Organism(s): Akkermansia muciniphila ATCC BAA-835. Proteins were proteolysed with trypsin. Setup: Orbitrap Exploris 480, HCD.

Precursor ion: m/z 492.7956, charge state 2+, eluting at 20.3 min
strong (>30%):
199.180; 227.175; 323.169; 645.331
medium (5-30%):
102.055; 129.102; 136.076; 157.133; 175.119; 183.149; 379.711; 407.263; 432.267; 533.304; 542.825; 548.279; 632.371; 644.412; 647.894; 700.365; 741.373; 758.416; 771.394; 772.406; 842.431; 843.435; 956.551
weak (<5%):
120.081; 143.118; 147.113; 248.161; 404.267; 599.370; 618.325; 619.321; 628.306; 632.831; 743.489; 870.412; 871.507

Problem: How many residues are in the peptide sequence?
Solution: It contains 9 residues.

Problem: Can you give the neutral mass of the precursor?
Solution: Mass (neutral) 983.577 Da, computed as (m/z − 1.00728) × 2.

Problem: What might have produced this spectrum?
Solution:
* ILLPGSQTR	99%

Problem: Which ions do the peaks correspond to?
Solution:
m/z 175.119: y1
m/z 548.279: y5
m/z 645.331: y6
m/z 323.169: y6 2+
m/z 758.416: y7
m/z 379.711: y7 2+
m/z 871.507: y8
m/z 227.175: b2
m/z 628.306: y6-NH3
m/z 199.180: a2
Another precursor seems to contribute: SIRDVEAAVETKR (3+, m/z 491.94): y4 533.304, y5 632.371, b6 700.365, b7 771.394, b8 842.431